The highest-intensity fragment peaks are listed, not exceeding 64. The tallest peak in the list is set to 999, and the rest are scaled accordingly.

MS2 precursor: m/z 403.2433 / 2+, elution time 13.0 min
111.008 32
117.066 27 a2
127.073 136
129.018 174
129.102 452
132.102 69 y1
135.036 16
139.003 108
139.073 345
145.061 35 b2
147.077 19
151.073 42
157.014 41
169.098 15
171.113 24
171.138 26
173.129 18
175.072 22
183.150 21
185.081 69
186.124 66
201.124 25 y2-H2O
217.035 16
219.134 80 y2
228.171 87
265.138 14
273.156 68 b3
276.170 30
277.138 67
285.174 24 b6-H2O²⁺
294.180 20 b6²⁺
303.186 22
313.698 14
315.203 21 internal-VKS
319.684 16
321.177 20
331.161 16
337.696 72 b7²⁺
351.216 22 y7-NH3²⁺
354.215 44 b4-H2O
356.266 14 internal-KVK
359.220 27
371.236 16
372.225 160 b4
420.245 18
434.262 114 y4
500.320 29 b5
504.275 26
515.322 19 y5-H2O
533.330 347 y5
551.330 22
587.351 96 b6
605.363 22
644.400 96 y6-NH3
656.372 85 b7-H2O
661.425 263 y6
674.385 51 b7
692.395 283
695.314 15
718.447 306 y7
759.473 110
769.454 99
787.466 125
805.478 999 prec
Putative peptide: SGKVKSSL (very high)
PTMs: none
Formula: C34H64N10O12
Theoretical neutral mass: 804.4705 Da
Error: +1.9 ppm
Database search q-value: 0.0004
Observed mass: 804.472 Da

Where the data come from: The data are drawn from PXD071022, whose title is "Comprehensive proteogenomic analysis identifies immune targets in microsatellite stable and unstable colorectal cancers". Organism of origin: Homo sapiens. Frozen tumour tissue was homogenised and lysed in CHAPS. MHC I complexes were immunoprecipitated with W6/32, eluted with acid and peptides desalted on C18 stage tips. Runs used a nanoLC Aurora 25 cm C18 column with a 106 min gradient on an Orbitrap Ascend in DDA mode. The peptides were analyzed without enzymatic digestion. Instrument: Orbitrap Ascend.